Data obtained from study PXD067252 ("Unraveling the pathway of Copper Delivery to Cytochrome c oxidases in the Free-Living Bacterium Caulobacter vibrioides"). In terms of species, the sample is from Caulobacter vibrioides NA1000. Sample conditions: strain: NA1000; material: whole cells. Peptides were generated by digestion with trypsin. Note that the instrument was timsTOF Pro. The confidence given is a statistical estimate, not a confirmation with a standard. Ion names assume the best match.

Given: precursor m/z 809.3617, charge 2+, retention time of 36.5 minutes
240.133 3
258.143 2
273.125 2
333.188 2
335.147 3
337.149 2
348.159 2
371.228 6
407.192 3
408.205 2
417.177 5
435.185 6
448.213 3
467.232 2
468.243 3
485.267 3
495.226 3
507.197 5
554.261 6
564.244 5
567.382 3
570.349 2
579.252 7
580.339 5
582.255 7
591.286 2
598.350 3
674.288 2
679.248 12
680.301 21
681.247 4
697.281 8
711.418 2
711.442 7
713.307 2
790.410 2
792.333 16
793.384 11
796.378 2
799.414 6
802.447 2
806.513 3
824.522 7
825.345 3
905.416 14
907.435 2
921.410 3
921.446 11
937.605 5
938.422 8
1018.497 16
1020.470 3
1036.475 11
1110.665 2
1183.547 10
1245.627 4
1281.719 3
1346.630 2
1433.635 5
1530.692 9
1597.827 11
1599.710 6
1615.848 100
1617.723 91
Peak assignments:
y3: 333.188
y4: 448.213
y5: 579.252
y6: 680.301
y7: 793.384
y8: 921.446
y9: 1036.475
y10: 1183.547
y12: 1433.635
y13: 1530.692
b4: 435.185
b5: 582.255
b6: 697.281
b7: 825.345
b8: 938.422
b4-H2O: 417.177
b5-H2O: 564.244
b8-NH3: 921.410
a4: 407.192
a5: 554.261
prec: 1617.723
internal-PSYF: 495.226
Leading candidate: SPSYFDQITMDSAR, firm
Molecular formula: C69H104N18O25S
Calculated monoisotopic mass: 1616.7141 Da
Error: -3.2 ppm
Explained intensity: 46%
Bond coverage: 10 of 13
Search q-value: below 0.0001
Source protein: Phospholipase D (CCNA_00556, A0A0H3C739)
Residues: 311-324
Protein's organism: Caulobacter vibrioides
Measured neutral mass: 1616.709 Da
Probable co-eluting peptide: EKLNIIIIGDGDC[+57.0215]R (2+), giving b2 258.143, y2 335.147, b3 371.228, y4 507.197, b5 598.350, y6 679.248, b6 711.442, y7 792.333, b7 824.522, y8 905.416, b8 937.605, y9 1018.497, y11 1245.627